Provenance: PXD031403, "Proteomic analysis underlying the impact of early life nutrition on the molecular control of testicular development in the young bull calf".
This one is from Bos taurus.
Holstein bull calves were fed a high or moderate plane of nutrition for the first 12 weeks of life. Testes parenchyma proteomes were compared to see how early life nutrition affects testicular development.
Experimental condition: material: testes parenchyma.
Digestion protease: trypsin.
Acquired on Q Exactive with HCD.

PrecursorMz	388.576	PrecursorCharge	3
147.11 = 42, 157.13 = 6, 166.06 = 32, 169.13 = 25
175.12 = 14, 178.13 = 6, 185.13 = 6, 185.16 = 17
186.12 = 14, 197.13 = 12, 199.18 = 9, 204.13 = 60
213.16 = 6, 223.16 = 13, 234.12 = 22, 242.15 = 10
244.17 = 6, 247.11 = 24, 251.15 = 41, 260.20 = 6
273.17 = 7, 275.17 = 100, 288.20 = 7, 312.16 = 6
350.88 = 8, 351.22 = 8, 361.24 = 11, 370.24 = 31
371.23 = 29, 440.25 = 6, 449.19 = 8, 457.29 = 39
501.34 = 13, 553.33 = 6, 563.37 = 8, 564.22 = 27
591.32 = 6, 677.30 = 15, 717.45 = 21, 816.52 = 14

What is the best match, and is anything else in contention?
IHPVDKLTIK
Confidence in the match: 99%

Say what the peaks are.
147.11 y(1), 260.20 y(2), 361.24 y(3), 717.45 y(6), 816.52 y(7), 457.29 y(8)++, 350.88 y(9)+++, 251.15 b(2), 223.16 a(2), 312.16 PVD internal, 440.25 PVDK internal, 553.33 PVDKL internal, 351.22 y(9)+++ iso1